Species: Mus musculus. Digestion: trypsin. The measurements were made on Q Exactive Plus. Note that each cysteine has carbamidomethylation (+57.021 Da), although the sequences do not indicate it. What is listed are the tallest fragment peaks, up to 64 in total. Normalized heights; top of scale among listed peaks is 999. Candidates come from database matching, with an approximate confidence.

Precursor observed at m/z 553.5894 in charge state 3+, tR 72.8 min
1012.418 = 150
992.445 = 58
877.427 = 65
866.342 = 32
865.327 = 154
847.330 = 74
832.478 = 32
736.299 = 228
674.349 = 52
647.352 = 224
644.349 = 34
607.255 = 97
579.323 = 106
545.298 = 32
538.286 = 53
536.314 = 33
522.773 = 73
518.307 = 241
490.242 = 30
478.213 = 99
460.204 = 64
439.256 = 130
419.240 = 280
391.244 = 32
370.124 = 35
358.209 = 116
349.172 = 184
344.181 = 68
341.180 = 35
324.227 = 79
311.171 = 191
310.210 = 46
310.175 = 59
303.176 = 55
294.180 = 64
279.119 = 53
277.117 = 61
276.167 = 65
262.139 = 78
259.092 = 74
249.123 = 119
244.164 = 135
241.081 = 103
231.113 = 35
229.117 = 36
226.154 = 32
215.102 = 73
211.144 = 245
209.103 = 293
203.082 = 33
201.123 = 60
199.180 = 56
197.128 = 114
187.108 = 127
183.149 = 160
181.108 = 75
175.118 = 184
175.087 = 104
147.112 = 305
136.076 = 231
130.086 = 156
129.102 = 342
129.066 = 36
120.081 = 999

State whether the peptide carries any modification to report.
No.

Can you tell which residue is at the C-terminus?
The residue is lysine (K).

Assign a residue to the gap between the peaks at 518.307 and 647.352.
They sit 129.045 apart, and that matches glutamate (E) (residue mass 129.043).

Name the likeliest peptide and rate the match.
HAPLVEFEEEESDK - almost certain, 99%

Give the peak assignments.
- 120.08: imm F
- 129.10: y1-H2O
- 147.11: y1
- 209.10: b2
- 419.24: b4
- 211.14: int PL
- 518.31: b5
- 736.30: y6
- 647.35: b6
- 349.17: y3
- 183.15: int PL-CO
- 130.09: y1-NH3
- 1012.42: y8
- 439.26: int PLVE
- 249.12: int EF-CO
- 175.09: y3(2+)
- 241.08: int EE-H2O
- 478.21: y4
- 607.26: y5
- 262.14: y2
- 181.11: a2
- 847.33: y7-H2O
- 259.09: int EE
- 460.20: y4-H2O
- 277.12: int EF
- 201.12: int VE-CO
- 310.21: int PLV
- 229.12: int VE
- 391.24: a4

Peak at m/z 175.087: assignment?
Ion y3(2+) is the peak at m/z 175.087: the last 3 residues (SDK), charge 2+.

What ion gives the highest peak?
That's imm F at m/z 120.081, in other words the immonium ion of phenylalanine.

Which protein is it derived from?
Methylcrotonoyl-CoA carboxylase subunit alpha, mitochondrial (Mccc1, Q99MR8), residues 704 to 717.